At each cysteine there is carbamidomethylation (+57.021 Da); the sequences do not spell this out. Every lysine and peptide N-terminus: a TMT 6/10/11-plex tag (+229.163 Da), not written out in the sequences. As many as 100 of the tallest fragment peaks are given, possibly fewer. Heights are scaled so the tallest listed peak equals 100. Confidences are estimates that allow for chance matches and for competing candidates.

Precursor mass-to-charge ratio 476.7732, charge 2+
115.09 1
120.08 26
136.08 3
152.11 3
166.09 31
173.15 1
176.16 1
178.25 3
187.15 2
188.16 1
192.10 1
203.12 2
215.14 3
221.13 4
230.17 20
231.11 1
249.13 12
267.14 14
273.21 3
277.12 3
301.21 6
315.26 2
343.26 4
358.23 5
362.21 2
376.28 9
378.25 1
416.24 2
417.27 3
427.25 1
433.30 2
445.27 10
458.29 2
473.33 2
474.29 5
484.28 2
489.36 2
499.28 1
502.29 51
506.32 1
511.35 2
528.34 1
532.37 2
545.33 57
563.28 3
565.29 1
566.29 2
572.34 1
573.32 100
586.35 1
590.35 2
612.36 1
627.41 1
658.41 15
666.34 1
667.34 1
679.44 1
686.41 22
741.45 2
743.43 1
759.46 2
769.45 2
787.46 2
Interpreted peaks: 573.32 = b5+; 545.33 = a5+; 502.29 = b4+; 166.09 = y1+; 120.08 = Imm-F; 686.41 = b6+; 230.17 = cleaved tag; 658.41 = a6+; 267.14 = y2+; 249.13 = y2-H2O+; 445.27 = b3+; 301.21 = b1+; 474.29 = a4+; 358.23 = b2+; 273.21 = a1+; 417.27 = a3+; 215.14 = LT internal; 769.45 = b7-H2O+; 484.28 = b4-H2O+; 787.46 = b7+; 362.21 = y3-H2O+; 187.15 = LT-CO internal; 759.46 = a7+; 427.25 = b3-H2O+
Putative peptide: AGSGALTF (99%)
Mods: only the fixed ones
Monoisotopic mass: 951.5228 Da
Explained intensity: 84%
Cleavages seen: 7 of 7
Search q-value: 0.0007
From protein: Glutamate-1-semialdehyde 2,1-aminomutase (hemL, B8G2L6)
Location: 157-164
Observed mass: 951.532 Da

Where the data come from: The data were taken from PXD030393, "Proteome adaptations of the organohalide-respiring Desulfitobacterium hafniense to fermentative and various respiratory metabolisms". Sample organism: Desulfitobacterium hafniense DCB-2. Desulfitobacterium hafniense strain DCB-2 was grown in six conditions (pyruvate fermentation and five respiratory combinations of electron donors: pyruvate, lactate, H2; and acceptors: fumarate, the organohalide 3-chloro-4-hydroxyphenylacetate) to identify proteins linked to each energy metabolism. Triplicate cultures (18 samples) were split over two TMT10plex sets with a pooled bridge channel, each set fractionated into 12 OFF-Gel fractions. Conditions of this sample: strain: DCB-2; material: cells; extract: OFF-Gel peptide fraction; fraction: 07. Peptides were produced with trypsin as the protease. Acquisition: HCD on Orbitrap Fusion Lumos.